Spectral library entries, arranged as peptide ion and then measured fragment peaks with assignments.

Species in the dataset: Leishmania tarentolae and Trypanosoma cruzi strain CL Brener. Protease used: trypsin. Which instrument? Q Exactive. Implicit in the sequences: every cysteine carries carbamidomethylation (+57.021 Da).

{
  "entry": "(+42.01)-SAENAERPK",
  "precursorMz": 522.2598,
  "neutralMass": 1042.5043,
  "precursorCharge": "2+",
  "mz": [75.001,84.082,85.102,86.097,91.058,102.056,105.034,111.118,123.045,129.102,130.051,133.798,167.056,173.076,173.092,183.077,185.129,201.088,235.978,244.165,248.903,299.061,300.062,301.060,302.094,315.130,318.794,330.130,334.808,336.803,346.976,350.818,357.699,379.084,381.800,400.267,413.718,418.037,418.997,422.219,424.747,449.223,457.739,489.056,513.265,513.746,529.308,591.285,600.351,647.339,697.361,714.395,800.352,811.504,813.332,843.434],
  "intensity": [76,123,399,108,140,526,405,82,266,122,101,73,332,86,265,1000,82,673,130,146,83,280,541,502,80,112,402,145,285,501,108,87,285,106,106,153,97,163,340,324,92,118,355,125,104,112,333,90,517,90,283,924,147,88,119,323],
  "ion": ["","imm K-NH3","","","","a1","","","","y1-H2O","b1","","","","a2","b2-H2O","","b2","","y2","","","","","","internal AEN","","b3","","","","","y6++","","","y3","","","","y7++","","y8-NH3++","y8++","","","precursor-NH3++","y4","","y5","","y6-NH3","y6","b7","","","y7"]
}
Certainty: firm